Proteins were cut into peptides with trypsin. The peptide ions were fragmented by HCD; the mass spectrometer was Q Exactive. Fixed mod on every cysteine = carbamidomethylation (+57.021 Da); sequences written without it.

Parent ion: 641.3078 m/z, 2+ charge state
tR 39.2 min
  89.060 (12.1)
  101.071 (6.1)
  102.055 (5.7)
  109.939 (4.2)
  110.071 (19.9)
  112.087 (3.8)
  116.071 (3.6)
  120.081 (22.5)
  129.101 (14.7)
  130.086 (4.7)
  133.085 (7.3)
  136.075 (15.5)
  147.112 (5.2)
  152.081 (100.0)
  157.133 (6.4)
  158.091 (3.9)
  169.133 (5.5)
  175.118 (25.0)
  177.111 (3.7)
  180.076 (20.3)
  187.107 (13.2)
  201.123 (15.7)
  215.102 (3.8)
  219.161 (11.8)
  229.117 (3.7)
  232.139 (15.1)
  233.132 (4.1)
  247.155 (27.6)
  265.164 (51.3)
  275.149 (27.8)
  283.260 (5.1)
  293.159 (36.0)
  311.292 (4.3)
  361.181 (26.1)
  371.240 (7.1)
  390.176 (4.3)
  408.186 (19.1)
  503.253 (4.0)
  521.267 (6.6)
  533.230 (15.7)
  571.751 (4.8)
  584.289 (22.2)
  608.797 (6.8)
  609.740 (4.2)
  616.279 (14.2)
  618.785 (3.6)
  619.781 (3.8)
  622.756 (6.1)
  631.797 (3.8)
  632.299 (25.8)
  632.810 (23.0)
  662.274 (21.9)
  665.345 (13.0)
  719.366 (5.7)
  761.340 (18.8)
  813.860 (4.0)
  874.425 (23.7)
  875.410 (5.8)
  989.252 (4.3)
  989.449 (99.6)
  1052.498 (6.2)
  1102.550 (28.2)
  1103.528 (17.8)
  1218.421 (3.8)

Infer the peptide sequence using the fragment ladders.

Precursor: m/z 641.3078; charge: 2+; neutral mass: 1280.601 Da.

The y series is read from the C-terminus and starts from water plus a proton (19.018):
y1 175.118: +156.100 = R
y2 232.139: +57.021 = G
y3 361.181: +129.042 = E
y5 533.230: +172.049 = a gap that fits D + G (order open)
y6 662.274: +129.044 = E
y7 761.340: +99.066 = V
y8 874.425: +113.085 = L/I
y9 989.449: +115.024 = D
Spacing between the final y ion and MH+: 292.16 = residues left unassigned

b ladder (N-terminus first), start = proton (1.007):
b1 180.076: +179.069 = H with the terminal +42.01
b2 293.159: +113.083 = L/I
b3 408.186: +115.027 = D
b4 521.267: +113.081 = L/I

These steps get as far as (ac)-HLDLVE[gap 172.049]EGR, leaving the gaps open. L stands for leucine or isoleucine, which have the same mass.

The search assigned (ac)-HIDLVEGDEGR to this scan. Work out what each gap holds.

Gap 172.049 -> GD (172.048)
Calculated mass 1280.600 Da; observed 1280.601 Da.

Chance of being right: 85%
Peak annotations: E immonium (102.055) | H immonium (110.071) | R-NH3 immonium (112.087) | a(1) (152.081) | y(1)-NH3 (158.091) | y(1) (175.118) | b(1) (180.076) | ID-CO internal (201.123) | ID internal (229.117) | y(2) (232.139) | a(2) (265.164) | b(2)-H2O (275.149) | b(2) (293.159) | y(3) (361.181) | b(3)-H2O (390.176) | b(3) (408.186) | b(4)-H2O (503.253) | b(4) (521.267) | y(5) (533.230) | prec-H2O++ (632.299) | y(6) (662.274) | y(7) (761.340) | y(8) (874.425) | y(9) (989.449)